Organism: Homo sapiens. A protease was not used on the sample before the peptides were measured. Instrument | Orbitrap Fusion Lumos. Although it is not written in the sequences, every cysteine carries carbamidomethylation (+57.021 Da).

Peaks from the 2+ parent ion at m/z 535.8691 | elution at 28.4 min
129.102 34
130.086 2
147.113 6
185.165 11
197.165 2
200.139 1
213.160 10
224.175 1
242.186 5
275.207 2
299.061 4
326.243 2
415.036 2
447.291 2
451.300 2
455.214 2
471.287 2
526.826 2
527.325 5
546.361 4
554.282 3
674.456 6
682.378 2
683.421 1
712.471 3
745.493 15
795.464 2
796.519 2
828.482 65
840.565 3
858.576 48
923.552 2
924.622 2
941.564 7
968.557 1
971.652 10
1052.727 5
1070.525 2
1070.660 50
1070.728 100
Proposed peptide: VIIAKVTAKK (99%)
Elemental formula: C50H95N13O12; Monoisotopic mass: 1069.7223 Da; Explained intensity: 60%; Source protein: MICOS complex subunit MIC27 (APOOL, Q6UXV4); Precursor neutral mass: 1069.724 Da
What each peak is:
147.113  y1
275.207  y2
447.291  y4
546.361  y5
674.456  y6
745.493  y7
858.576  y8
971.652  y9
213.160  b2
326.243  b3
924.622  b9
129.102  y1-H2O
130.086  y1-NH3
840.565  y8-H2O
185.165  a2
1070.728  p
Likely also present: KLPEEVVKK (2+), giving b2 242.186, b7 795.464, y7 828.482, b8 923.552, y8 941.564